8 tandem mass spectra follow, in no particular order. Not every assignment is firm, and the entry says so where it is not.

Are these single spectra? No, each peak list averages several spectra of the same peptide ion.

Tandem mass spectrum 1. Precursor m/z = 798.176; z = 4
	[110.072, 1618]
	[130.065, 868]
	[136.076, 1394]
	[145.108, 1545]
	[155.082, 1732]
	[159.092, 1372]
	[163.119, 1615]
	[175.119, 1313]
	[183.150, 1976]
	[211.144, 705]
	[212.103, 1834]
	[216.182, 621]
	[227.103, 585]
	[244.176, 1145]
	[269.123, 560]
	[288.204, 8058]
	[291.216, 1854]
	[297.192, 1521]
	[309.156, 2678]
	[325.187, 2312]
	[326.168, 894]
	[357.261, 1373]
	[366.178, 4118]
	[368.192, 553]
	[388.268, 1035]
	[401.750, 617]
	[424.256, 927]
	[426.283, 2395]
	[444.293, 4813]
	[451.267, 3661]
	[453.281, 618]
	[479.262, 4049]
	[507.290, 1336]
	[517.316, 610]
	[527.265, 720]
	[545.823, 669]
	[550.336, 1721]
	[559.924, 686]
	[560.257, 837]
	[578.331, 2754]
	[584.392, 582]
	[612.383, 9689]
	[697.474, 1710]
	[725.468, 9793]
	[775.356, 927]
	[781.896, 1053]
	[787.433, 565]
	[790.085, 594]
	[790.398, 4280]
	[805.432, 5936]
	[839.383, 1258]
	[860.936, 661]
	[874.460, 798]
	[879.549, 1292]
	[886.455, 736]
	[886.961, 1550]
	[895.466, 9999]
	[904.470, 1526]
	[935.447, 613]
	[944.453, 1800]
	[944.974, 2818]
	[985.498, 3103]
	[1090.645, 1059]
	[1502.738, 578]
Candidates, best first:
  (+144.10)-VLSPALPGPGGLVPLPGGSGGRHS(+79.97)PPHADLR (good, 95%)
Peak labels: 110.07 imm. H; 145.11 intact tag; 155.08 int(PG); 175.12 y1; 183.15 int(LP-CO); 211.14 int(LP); 212.10 int(GPG); 216.18 a1; 244.18 b1; 269.12 int(GPGG); 288.20 y2; 309.16 int(PGPG); 325.19 int(PGGL); 357.26 b2; 366.18 int(PGPGG); 424.26 int(PGGLV); 426.28 b3-H2O; 444.29 b3; 479.26 int(PGPGGL); 559.92 y16 3+; 560.26 y16 3+ 13C; 584.39 a5; 612.38 b5; 697.47 a6; 725.47 b6; 790.40 y16-H3PO4 2+; 805.43 y7; 839.38 y16 2+; 874.46 y8-H3PO4; 879.55 b8; 895.47 y18-H3PO4 2+; 935.45 y18-H2O 2+; 944.45 y18 2+; 1090.65 b11

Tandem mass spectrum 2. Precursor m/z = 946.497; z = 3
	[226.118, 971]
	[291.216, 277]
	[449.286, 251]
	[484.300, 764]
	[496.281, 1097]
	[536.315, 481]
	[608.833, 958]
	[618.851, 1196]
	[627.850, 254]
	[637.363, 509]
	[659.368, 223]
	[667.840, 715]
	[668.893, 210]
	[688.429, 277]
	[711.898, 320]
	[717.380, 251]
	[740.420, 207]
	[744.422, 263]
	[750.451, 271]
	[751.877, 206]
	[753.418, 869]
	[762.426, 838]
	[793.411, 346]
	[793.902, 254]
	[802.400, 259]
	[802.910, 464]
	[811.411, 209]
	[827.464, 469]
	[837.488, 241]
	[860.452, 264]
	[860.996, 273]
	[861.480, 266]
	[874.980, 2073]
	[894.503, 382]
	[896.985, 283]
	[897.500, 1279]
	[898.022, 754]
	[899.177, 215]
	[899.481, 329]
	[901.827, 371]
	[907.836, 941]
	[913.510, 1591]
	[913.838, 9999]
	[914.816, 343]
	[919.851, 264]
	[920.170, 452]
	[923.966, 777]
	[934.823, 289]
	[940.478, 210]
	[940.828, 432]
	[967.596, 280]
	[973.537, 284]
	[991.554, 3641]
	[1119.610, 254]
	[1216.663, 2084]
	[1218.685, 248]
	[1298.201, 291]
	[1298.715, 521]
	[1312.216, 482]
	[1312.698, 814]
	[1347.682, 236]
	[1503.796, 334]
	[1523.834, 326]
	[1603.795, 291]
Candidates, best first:
  (+144.10)-DK(+144.10)RPLS(+79.97)GPDVSTPQPGSLTSGTK(+144.10) (firm, 99%)
Peak labels: 226.12 int(PQ); 291.22 y1; 449.29 y3; 484.30 b6-H3PO4 2+; 496.28 y9 2+; 536.32 y4; 608.83 y11 2+; 618.85 b9-H3PO4 2+; 637.36 y5; 659.37 y12 2+; 667.84 b9 2+; 688.43 b3; 711.90 b11-H3PO4 2+; 717.38 b10 2+; 750.45 y6; 751.88 b11-H2O 2+; 762.43 b12-H3PO4 2+; 802.40 b12-H2O 2+; 802.91 b12-NH3 2+; 811.41 b12 2+; 837.49 y7; 874.98 b14-H3PO4 2+; 894.50 y8; 913.84 precursor-H3PO4 3+; 923.97 b14 2+; 940.83 precursor-NH3 3+; 967.60 b6-H3PO4; 973.54 y9-H2O; 991.55 y9; 1119.61 y10; 1216.66 y11; 1503.80 y14; 1523.83 b12-H3PO4; 1603.80 b12-H2O

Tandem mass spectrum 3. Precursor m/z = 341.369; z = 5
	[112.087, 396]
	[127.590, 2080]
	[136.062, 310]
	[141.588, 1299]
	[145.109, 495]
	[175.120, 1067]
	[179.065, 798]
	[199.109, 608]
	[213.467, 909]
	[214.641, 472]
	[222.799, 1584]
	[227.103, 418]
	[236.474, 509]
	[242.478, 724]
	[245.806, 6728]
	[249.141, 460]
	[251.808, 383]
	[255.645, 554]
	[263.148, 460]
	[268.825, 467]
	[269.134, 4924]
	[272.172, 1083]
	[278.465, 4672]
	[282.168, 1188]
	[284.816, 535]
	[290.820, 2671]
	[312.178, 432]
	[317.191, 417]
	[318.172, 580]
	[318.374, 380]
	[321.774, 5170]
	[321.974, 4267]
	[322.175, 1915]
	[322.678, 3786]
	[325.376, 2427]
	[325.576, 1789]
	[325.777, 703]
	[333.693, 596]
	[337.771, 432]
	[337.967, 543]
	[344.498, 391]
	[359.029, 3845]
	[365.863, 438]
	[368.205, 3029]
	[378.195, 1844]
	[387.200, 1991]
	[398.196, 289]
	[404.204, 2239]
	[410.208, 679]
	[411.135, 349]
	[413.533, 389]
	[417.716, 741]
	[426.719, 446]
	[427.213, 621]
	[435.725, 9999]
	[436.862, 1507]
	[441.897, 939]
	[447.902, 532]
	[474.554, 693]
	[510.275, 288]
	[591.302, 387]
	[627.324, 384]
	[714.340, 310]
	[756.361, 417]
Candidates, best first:
  (+144.10)-HLDRS(+79.97)PESERPR (firm, 99%)
Peak labels: 112.09 imm. R-NH3; 141.59 b1 2+; 145.11 intact tag; 175.12 y1; 199.11 int(PE-CO); 214.64 y3 2+; 222.80 b4 3+; 227.10 int(PE); 255.65 b3 2+; 272.17 y2; 278.47 b5 3+; 282.17 b1; 290.82 y7 3+; 321.77 precursor-H3PO4 5+; 321.97 precursor-H3PO4 5+ 13C; 322.18 precursor-H3PO4 5+ 13C2; 322.68 y5 2+; 333.69 b4 2+; 337.77 precursor-H2O 5+; 337.97 precursor-NH3 5+; 368.21 b5-H3PO4 2+; 378.20 y6-H2O 2+; 387.20 y6 2+; 426.72 y7-H2O 2+; 427.21 y7-NH3 2+; 435.73 y7 2+; 436.86 y10 3+; 474.55 y11 3+; 510.28 b3; 627.32 y5-NH3; 756.36 y6-NH3

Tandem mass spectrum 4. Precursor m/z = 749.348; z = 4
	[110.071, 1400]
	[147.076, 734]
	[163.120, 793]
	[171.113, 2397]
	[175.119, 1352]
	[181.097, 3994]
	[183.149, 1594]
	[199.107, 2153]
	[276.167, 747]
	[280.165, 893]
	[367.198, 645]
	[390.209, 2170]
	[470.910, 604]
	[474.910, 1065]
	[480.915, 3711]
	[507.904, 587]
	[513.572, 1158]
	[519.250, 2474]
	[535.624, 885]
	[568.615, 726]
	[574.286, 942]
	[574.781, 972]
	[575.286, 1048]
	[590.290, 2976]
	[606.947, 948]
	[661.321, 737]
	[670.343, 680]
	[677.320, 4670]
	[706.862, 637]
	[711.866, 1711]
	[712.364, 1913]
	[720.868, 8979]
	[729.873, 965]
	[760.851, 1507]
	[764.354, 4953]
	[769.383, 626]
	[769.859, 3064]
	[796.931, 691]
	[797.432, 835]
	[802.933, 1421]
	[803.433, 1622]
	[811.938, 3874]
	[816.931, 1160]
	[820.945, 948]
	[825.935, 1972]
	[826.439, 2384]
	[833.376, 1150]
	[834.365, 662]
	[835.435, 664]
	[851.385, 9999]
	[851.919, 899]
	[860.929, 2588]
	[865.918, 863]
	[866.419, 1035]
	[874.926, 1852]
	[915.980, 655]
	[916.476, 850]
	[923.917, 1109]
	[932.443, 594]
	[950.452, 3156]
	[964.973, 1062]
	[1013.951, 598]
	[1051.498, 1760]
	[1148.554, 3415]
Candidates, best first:
  (+144.10)-LREQGTES(+79.97)RSST(+79.97)PLPTVSSSAENTR (speculative, 15%)
  (+144.10)-LREQGTESRS(+79.97)ST(+79.97)PLPTVSSSAENTR (speculative, 15%)
  (+144.10)-LREQGTESRSS(+79.97)T(+79.97)PLPTVSSSAENTR (speculative, 15%)
  (+144.10)-LREQGT(+79.97)ESRSST(+79.97)PLPTVSSSAENTR (speculative, 10%)
  something unlisted (tentative, 45%)
Peak labels (top candidate): 171.11 int(PT-CO); 175.12 y1; 181.10 int(PT-H2O); 199.11 int(PT); 276.17 y2; 390.21 y3; 519.25 y4; 574.78 y11 2+; 575.29 y11 2+ 13C; 590.29 y5; 677.32 y6; 764.35 y7; 769.86 b12-H3PO4 2+; 833.38 y8-H2O; 834.37 y8-NH3; 851.39 y8; 874.93 b14-H3PO4 2+; 923.92 b14 2+; 932.44 y9-H2O; 950.45 y9; 1013.95 b16-H2O 2+; 1051.50 y10; 1148.55 y11

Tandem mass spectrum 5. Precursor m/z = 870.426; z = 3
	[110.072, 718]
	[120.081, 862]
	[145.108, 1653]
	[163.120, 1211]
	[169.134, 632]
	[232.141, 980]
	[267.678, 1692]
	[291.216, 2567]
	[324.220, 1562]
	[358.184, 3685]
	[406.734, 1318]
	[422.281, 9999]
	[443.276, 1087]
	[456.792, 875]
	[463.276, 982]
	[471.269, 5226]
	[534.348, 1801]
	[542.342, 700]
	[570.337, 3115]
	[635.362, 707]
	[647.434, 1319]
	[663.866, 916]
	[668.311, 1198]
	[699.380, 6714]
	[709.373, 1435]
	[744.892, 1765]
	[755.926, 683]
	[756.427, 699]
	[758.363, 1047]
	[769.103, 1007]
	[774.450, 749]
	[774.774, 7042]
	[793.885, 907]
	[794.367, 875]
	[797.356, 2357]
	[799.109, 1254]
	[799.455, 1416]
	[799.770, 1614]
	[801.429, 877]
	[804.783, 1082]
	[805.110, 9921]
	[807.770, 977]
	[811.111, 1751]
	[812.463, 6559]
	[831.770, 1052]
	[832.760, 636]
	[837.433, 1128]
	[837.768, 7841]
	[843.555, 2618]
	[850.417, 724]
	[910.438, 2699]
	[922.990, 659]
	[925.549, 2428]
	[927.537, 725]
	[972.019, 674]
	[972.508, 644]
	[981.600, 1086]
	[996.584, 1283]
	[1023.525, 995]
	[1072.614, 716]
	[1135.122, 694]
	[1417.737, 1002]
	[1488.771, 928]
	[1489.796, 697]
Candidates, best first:
  (+144.10)-SGS(+79.97)IVELLAGGGSSC(+57.02)S(+79.97)PVLSRK(+144.10) (good, 90%)
  (+144.10)-S(+79.97)GSIVELLAGGGSSC(+57.02)S(+79.97)PVLSRK(+144.10) (speculative, 5%)
Peak labels (top candidate): 145.11 intact tag; 232.14 b1; 267.68 y3 2+; 291.22 y1; 324.22 y4 2+; 358.18 b3-H3PO4; 422.28 y6 2+; 456.79 y7-H3PO4 2+; 471.27 b4-H3PO4; 534.35 y3; 570.34 b5-H3PO4; 647.43 y4; 668.31 b5; 699.38 b6-H3PO4; 709.37 y13-H3PO4 2+; 744.89 y14-H3PO4 2+; 758.36 y13 2+; 793.89 y14 2+; 797.36 b6; 801.43 y15-H3PO4 2+; 812.46 b7-H3PO4; 837.77 precursor-H3PO4 3+; 843.56 y6; 850.42 y15 2+; 910.44 b7; 925.55 b8-H3PO4; 972.02 y18-H3PO4 2+; 972.51 y18-H3PO4 2+ 13C; 996.58 b9-H3PO4; 1023.53 b8; 1072.61 y8-H3PO4; 1417.74 y13-H3PO4; 1488.77 y14-H3PO4; 1489.80 y14-H3PO4 13C

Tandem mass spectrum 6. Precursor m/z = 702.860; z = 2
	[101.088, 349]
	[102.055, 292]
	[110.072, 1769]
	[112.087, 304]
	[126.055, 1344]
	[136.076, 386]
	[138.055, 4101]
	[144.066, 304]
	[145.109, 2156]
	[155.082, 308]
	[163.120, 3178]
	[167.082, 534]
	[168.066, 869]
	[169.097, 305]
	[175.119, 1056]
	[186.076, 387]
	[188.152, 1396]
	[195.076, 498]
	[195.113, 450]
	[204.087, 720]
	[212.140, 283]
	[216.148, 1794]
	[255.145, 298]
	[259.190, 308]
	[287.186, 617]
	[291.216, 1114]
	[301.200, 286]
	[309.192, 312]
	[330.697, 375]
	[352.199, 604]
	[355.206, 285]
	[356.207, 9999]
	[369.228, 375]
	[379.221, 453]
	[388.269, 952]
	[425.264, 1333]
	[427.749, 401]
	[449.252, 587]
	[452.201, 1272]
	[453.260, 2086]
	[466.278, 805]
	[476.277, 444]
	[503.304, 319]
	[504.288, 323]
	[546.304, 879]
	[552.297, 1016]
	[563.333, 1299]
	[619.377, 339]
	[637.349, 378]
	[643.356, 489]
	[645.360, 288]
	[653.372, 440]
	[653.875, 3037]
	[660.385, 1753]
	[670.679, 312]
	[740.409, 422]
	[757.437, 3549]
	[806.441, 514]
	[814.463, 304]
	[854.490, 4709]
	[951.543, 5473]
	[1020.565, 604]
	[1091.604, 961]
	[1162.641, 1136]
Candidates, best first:
  (+144.10)-T(+79.97)QPPPPSGAGK(+144.10) (firm, 99%)
Peak labels: 145.11 intact tag; 195.11 int(PP); 291.22 y1; 330.70 y6 2+; 356.21 b2-H3PO4; 379.22 y7 2+; 427.75 y8 2+; 453.26 b3-H3PO4; 476.28 y9 2+; 546.30 y5-NH3; 563.33 y5; 643.36 y6-NH3; 653.88 precursor-H3PO4 2+; 660.39 y6; 740.41 y7-NH3; 757.44 y7; 854.49 y8; 951.54 y9

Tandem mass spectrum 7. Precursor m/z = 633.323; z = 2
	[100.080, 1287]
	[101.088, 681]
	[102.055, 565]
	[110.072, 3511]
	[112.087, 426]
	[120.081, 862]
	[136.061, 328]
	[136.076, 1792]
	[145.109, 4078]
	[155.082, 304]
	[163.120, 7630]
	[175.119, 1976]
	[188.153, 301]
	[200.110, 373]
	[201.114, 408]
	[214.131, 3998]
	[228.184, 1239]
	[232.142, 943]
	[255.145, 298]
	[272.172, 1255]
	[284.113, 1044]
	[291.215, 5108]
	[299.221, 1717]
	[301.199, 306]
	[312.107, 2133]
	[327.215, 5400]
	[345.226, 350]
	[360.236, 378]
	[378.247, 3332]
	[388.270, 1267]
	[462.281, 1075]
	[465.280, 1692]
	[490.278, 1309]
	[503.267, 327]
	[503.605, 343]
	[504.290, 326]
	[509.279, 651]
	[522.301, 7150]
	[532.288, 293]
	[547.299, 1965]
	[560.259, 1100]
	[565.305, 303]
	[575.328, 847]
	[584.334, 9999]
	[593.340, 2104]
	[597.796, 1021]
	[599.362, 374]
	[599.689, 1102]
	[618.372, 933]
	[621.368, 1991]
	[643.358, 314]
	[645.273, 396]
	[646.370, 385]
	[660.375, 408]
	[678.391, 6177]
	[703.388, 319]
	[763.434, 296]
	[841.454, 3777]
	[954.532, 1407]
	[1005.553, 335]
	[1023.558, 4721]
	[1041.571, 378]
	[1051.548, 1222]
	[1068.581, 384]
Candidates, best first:
  (+144.10)-S(+79.97)LYGVGSSK(+144.10) (firm, 99%)
Peak labels: 136.08 imm. Y; 145.11 intact tag; 284.11 a1; 291.22 y1; 312.11 b1; 327.22 b2-H3PO4; 360.24 y2-H2O; 378.25 y2; 465.28 y3; 490.28 b3-H3PO4; 504.29 y4-H2O; 522.30 y4; 547.30 b4-H3PO4; 560.26 a3; 584.33 precursor-H3PO4 2+; 621.37 y5; 645.27 b4; 646.37 b5-H3PO4; 660.38 y6-H2O; 678.39 y6; 703.39 b6-H3PO4; 841.45 y7; 954.53 y8

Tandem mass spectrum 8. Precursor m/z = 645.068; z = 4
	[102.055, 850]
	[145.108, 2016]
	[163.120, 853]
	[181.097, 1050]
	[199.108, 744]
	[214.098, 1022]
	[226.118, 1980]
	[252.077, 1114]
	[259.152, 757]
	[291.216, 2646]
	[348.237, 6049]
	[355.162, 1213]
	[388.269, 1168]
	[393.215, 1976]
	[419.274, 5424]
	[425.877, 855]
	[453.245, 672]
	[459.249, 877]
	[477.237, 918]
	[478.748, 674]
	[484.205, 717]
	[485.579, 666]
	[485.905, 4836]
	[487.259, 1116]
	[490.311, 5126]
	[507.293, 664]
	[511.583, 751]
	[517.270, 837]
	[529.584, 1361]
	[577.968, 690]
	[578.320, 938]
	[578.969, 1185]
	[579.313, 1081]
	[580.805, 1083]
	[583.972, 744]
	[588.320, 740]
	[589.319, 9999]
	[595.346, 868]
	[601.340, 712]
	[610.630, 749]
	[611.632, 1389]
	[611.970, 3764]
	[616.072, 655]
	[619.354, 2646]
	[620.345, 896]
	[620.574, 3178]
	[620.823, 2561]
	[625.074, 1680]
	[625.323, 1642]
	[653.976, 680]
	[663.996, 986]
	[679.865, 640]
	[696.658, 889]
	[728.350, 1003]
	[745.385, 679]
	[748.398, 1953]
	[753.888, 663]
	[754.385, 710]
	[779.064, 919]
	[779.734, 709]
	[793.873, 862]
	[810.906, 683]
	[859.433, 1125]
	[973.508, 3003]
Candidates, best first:
  (+144.10)-NS(+79.97)GPQGPRRTPTMPQEEAAGK(+144.10) (tentative, 55%)
  (+144.10)-NSGPQGPRRT(+79.97)PTMPQEEAAGK(+144.10) (speculative, 35%)
Peak labels (top candidate): 102.06 imm. E; 145.11 intact tag; 181.10 int(TP-H2O); 199.11 int(TP); 226.12 int(PQ); 259.15 b1; 291.22 y1; 348.24 y2; 355.16 int(PQE); 419.27 y3; 425.88 b10 3+; 478.75 y8-NH3 2+; 484.21 int(PQEE); 487.26 y8 2+; 490.31 y4; 589.32 b10-H3PO4 2+; 601.34 y5-H2O; 610.63 b15 3+; 619.35 y5; 620.57 precursor-H3PO4 4+; 620.82 precursor-H3PO4 4+ 13C; 696.66 b17 3+; 728.35 b12-H2O 2+; 748.40 y6; 753.89 b13-H3PO4 2+; 754.39 b13-H3PO4 2+ 13C; 793.87 b13-H2O 2+; 859.43 y7-NH3; 973.51 y8

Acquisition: Material from Mus musculus was analysed. The technique used to fragment the peptides was HCD.